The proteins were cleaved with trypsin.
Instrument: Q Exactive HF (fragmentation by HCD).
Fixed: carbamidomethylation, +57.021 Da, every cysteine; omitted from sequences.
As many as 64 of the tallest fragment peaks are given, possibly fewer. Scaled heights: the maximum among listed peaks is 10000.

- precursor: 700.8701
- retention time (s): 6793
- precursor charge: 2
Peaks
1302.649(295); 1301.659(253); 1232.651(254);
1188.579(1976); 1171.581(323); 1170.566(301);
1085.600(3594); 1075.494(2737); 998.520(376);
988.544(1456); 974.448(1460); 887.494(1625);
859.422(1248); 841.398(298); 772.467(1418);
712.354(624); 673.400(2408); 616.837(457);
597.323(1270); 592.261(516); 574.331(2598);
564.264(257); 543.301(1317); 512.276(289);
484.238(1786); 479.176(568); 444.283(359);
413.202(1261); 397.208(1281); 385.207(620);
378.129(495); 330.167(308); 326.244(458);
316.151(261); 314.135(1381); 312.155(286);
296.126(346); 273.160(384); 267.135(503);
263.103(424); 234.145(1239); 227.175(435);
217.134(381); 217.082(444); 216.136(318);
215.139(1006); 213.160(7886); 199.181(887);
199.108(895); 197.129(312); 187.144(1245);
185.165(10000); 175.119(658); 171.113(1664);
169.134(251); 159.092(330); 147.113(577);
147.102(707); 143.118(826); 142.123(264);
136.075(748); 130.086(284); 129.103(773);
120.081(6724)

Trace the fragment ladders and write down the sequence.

At charge 2+, a precursor m/z of 700.8701 gives a neutral mass of 1399.726 Da.

Take water plus a proton (19.018) as the start and read the y series from the C-terminus:
y1 147.113: +128.095 = K
y2 234.145: +87.032 = S
y3 397.208: +163.063 = Y
y4 484.238: +87.030 = S
y5 597.323: +113.085 = L/I
y6 712.354: +115.031 = D
y7 859.422: +147.068 = F
y8 974.448: +115.026 = D
y9 1075.494: +101.046 = T
y10 1188.579: +113.085 = L/I
y11 1301.659: +113.080 = L/I
Between the last y ion and the whole peptide (MH+): 99.07 = V

For the b series, read from the N-terminus and start from a proton (1.007):
b2 213.160: +212.153 = a gap, perhaps L/I + V
b3 326.244: +113.084 = L/I

VLLTDFDLSYSK, calculated mass 1399.723 Da, is the peptide that was matched. The mass differences alone cannot distinguish L from I.

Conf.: 99%
Peaks accounted for:
mz,ion
147.113,y1
234.145,y2
397.208,y3
484.238,y4
597.323,y5
712.354,y6
859.422,y7
974.448,y8
1075.494,y9
1188.579,y10
1301.659,y11
213.160,b2
326.244,b3
129.103,y1-H2O
130.086,y1-NH3
216.136,y2-H2O
1170.566,y10-H2O
185.165,a2
187.144,LT-CO internal
197.129,LT-H2O internal
199.181,LL-CO internal
215.139,LT internal
217.082,TD internal
227.175,LL internal
263.103,DF internal
312.155,LTD-H2O internal
316.151,DLS internal
330.167,LTD internal
378.129,DFD internal
479.176,TDFD internal
120.081,immonium F
136.075,immonium Y